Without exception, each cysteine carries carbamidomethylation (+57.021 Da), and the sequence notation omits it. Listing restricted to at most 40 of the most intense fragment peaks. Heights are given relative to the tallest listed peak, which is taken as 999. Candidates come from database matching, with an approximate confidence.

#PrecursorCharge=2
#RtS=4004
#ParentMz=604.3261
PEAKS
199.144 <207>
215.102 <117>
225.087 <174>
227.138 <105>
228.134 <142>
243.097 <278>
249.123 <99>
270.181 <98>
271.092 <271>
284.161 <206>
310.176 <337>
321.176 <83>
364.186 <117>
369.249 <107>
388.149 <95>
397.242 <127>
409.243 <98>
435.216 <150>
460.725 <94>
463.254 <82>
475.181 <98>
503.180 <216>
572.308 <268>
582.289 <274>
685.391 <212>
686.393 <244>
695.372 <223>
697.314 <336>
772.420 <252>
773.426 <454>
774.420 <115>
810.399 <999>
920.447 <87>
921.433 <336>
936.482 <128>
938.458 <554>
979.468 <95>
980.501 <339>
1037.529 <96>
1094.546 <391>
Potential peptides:
#1 LGVQDLFNSSK 90%
Elemental formula: C53H86N14O18; Calculated mass: 1206.6245 Da; Error: +10.9 ppm; Matched intensity: 46%; Order taken from the database: S9-K11
What each peak is:
y(3) +SSK	321.176
y(4) +N	435.216
y(5) +F	582.289
y(6) +L	695.372
y(7) +D	810.399
y(8) +Q	938.458
y(9) +V	1037.529
y(10) +G	1094.546
b(3) +LGV	270.181
b(7)	773.426
y(8)-H2O	920.447
y(8)-NH3	921.433
y(8)-H2O 2+	460.725
internal VQ	228.134

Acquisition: Sample: Homo sapiens. Sample details: material: exosomes (extracellular vesicles) from AML blasts; clinical group: acute myeloid leukemia; method: LC-MS/MS, Q Exactive. The fragments were produced by HCD.